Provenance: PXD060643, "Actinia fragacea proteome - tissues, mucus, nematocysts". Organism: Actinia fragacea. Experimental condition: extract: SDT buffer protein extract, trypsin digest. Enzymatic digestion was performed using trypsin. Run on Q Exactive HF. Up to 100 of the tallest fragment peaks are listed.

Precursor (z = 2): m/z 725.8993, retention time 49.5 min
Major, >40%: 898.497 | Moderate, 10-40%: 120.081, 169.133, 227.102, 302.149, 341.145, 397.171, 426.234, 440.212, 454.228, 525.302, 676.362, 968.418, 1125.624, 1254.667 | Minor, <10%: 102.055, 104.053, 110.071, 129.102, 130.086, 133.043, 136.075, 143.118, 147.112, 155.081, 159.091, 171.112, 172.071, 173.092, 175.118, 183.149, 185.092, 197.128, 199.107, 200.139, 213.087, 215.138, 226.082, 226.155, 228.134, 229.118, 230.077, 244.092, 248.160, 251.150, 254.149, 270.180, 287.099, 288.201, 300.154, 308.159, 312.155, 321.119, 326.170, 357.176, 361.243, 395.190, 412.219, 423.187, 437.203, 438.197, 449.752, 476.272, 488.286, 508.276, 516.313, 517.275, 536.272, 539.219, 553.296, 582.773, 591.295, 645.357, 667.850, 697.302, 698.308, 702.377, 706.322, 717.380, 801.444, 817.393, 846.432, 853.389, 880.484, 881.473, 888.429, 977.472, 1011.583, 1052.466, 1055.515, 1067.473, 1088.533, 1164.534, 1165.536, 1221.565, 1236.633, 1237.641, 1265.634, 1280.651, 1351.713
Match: VPENLPVGEEVLR
Assignment confidence: 99%
Mods: none
Elemental formula: C64H107N17O21
Calculated monoisotopic mass: 1449.7827 Da
Error: +0.9 ppm
Share of listed intensity explained: 62%
Cleavages seen: 11 of 12
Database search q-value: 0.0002
Protein: Protocadherin-like protein (LOC116305383, A0A6P8IZC5)
Location: 3086-3098
Order not fixed by the main ion series: E10-V11
What each peak is: {"102.055": "Imm-E", "169.133": "a2", "175.118": "y1", "197.128": "b2", "199.107": "int(PE-CO)", "200.139": "int(NL-CO)", "226.082": "int(EN-H2O)", "227.102": "int(PE)", "228.134": "int(NL)", "229.118": "int(EV)", "244.092": "int(EN)", "254.149": "int(PVG)", "288.201": "y2", "308.159": "b3-H2O", "326.170": "b3", "341.145": "int(PEN)", "357.176": "int(ENL)", "412.219": "a4", "423.187": "b4-NH3", "440.212": "b4", "449.752": "y8^2", "454.228": "int(PENL)", "516.313": "y4", "525.302": "a5", "536.272": "b5-NH3", "553.296": "b5", "645.357": "y5", "667.850": "y12-NH3^2", "676.362": "y12^2", "702.377": "y6", "717.380": "p-NH3^2", "801.444": "y7", "880.484": "y8-H2O", "881.473": "y8-NH3", "898.497": "y8", "1011.583": "y9", "1125.624": "y10", "1237.641": "y11-NH3", "1254.667": "y11", "1351.713": "y12"}